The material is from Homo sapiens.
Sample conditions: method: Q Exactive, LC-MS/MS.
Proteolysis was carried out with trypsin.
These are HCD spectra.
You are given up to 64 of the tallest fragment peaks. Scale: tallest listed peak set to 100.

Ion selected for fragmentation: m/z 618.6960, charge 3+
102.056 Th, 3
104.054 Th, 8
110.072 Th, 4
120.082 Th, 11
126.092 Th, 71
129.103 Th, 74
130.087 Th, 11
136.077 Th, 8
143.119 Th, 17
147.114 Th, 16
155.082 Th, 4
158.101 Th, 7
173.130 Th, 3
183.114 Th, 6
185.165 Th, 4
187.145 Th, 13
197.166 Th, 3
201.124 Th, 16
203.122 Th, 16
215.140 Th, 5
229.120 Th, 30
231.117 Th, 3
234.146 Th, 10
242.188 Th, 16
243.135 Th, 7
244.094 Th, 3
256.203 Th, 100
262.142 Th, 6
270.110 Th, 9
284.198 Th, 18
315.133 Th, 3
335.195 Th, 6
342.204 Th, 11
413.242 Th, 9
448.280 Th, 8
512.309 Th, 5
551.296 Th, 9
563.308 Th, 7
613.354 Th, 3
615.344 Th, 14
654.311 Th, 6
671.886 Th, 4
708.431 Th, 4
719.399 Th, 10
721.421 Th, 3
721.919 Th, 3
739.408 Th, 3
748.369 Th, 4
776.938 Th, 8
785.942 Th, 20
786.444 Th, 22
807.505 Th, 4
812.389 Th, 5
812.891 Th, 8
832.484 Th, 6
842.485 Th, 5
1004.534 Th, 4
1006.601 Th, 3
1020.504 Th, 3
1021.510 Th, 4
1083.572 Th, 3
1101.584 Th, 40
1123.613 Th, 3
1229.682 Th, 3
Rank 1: (ac)-KIEVIKPGDLGVDLTSK
Posterior probability: 75%
Alternatives: K(ac)IEVIKPGDLGVDLTSK (25%)
Protein: Electron transfer flavoprotein subunit beta (ETFB, P38117); Location: 205-221; Taxon: Homo sapiens; Measured neutral mass: 1853.066 Da
Marked peaks (first sequence): immonium E (102.056), y(1)-H2O+ (129.103), y(1)-NH3+ (130.087), a(1)+ (143.119), y(1)+ (147.114), internal-PG (155.082), internal-LT-CO (187.145), internal-EV-CO (201.124), internal-LT (215.140), internal-EV (229.120), y(2)+ (234.146), internal-IK (242.188), internal-IE (243.135), a(2)+ (256.203), internal-PGD (270.110), b(2)+ (284.198), y(3)+ (335.195), internal-IEV (342.204), b(3)+ (413.242), y(4)+ (448.280), b(4)+ (512.309), y(11)++ (551.296), y(5)+ (563.308), y(12)++ (615.344), y(13)++ (671.886), y(7)+ (719.399), y(14)++ (721.421), y(14)++ isotope (721.919), y(15)-H2O++ (776.938), y(15)++ (785.942), y(15)++ isotope (786.444), y(8)+ (832.484), y(16)++ (842.485), y(10)+ (1004.534), y(11)-H2O+ (1083.572), y(11)+ (1101.584), y(12)+ (1229.682)